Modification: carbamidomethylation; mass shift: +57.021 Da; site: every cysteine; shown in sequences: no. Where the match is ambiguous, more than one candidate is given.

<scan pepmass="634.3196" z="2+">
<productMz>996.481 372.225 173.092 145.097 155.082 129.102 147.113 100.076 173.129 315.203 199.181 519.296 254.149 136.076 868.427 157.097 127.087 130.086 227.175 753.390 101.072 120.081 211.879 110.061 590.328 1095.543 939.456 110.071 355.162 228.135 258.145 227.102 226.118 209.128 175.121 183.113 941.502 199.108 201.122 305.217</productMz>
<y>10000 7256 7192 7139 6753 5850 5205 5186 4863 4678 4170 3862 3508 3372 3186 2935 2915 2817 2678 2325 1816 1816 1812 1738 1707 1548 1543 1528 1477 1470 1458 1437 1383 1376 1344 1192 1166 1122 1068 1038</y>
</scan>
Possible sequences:
- ATVGAN(deam)YAFGPAK [99%]
Modified residues: deamidation on N6
Matched intensity: 70%
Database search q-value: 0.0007
Neutral mass: 1266.625 Da
Order not shown by the fragments: A1-T2, P11-A12
Fragment ions:
ion	m/z
y10+	996.481
y4+	372.225
b2+	173.092
a2+	145.097
b2-H2O+	155.082
y1-H2O+	129.102
y1+	147.113
y3+	315.203
y5+	519.296
b3-H2O+	254.149
Y immonium	136.076
y8+	868.427
int. VG	157.097
y1-NH3+	130.086
y7+	753.390
F immonium	120.081
y6+	590.328
y11+	1095.543
y9+	939.456
int. VGA	228.135
int. TVG	258.145
int. GPA	226.118
y2-NH3+	201.122

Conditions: Organism: Cupriavidus necator H16. Sample details: strain: Re2058/pCB113 (derived from H16); material: promoter pull-down eluate from crude protein extract; medium: mineral salts medium with canola oil and urea; treatment: promoter DNA pull-down. Proteolytic enzyme: trypsin. The peptides were measured on Q Exactive HF. Multiply charged fragments may be listed at their singly charged m/z, since the data were charge-deconvoluted.